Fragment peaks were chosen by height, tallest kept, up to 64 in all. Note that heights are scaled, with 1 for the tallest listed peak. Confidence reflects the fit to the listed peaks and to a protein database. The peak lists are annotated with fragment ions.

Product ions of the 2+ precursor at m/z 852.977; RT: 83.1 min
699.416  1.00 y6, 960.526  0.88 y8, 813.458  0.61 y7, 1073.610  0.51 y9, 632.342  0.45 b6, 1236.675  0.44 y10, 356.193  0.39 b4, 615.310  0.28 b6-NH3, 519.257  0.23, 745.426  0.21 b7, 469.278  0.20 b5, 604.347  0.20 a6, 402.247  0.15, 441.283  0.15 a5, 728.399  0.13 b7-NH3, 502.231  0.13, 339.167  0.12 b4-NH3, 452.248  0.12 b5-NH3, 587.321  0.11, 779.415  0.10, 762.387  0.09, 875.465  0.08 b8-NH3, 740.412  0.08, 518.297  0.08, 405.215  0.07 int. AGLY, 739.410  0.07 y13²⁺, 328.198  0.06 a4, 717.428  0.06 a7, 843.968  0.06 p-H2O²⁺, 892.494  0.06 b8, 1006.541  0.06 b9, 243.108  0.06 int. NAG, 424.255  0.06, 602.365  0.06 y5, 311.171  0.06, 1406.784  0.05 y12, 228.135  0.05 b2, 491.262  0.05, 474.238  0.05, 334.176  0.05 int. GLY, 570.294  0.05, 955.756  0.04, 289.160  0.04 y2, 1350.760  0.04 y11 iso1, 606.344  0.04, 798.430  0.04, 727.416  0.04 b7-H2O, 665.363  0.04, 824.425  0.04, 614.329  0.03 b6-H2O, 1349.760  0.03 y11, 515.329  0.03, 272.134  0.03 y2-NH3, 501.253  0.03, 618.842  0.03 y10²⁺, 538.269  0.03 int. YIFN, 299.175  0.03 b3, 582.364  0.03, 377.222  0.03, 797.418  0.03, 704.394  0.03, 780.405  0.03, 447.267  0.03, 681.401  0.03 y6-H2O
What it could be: {"INAGLYIFNPTIVNR": "strong, 95%"}
Formula: C79H125N21O21 | Matched intensity: 81% | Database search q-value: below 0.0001 | Neutral mass: 1703.939 Da | Stretches of unproven order: I1-N2, T11-V13, N14-R15

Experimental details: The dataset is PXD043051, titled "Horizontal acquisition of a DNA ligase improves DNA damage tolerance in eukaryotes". Taxon: Adineta vaga. The sample: material: whole animal soluble protein extract. Digest: trypsin. Measurements were performed with timsTOF Pro as the instrument.